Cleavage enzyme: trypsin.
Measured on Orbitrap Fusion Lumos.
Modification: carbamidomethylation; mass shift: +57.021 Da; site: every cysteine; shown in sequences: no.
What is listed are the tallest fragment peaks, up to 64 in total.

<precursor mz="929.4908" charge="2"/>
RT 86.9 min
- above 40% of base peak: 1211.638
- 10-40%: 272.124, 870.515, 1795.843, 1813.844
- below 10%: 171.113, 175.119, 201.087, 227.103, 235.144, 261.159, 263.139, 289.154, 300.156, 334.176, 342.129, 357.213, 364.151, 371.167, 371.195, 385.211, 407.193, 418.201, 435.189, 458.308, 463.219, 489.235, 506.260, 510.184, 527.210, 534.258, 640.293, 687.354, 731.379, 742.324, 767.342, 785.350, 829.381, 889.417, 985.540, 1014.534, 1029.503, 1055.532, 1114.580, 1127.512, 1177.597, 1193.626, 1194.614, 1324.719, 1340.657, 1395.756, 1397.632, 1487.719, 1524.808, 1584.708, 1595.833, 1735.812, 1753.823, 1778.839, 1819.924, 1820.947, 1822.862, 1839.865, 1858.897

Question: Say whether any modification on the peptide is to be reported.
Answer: No, none to report.

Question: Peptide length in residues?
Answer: 17 residues.

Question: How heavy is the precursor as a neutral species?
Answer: 1856.967 Da, which is the difference m/z − 1.00728 multiplied by 2.

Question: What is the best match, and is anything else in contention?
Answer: YVAEAIPEDANINALVR - 99%

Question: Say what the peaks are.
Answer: int VA at 171.113, y1 at 175.119, int AE at 201.087, int PE at 227.103, a2 at 235.144, b2 at 263.139, int AEA at 272.124, int VAE at 300.156, b3 at 334.176, int PED at 342.129, int VAEA at 371.195, int AEAI at 385.211, y4 at 458.308, b4 at 463.219, a5 at 506.260, int PEDAN at 527.210, b5 at 534.258, int PEDANI at 640.293, y8 at 870.515, y9 at 985.540, y10 at 1114.580, y11-H2O at 1193.626, y11-NH3 at 1194.614, y11 at 1211.638, y12 at 1324.719, y13 at 1395.756, y14 at 1524.808, y15 at 1595.833

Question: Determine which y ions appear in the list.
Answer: y1, y4, y8, y9, y10, y11, y12, y13, y14 and y15.

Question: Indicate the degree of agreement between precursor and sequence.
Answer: Referenced to the computed m/z of 929.4889, the error is +2.1 ppm.

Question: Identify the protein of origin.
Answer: DE-cadherin (g.38283, A0A1B6ELT3, Cuerna arida), residues 482 to 498.

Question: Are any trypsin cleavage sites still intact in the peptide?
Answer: None.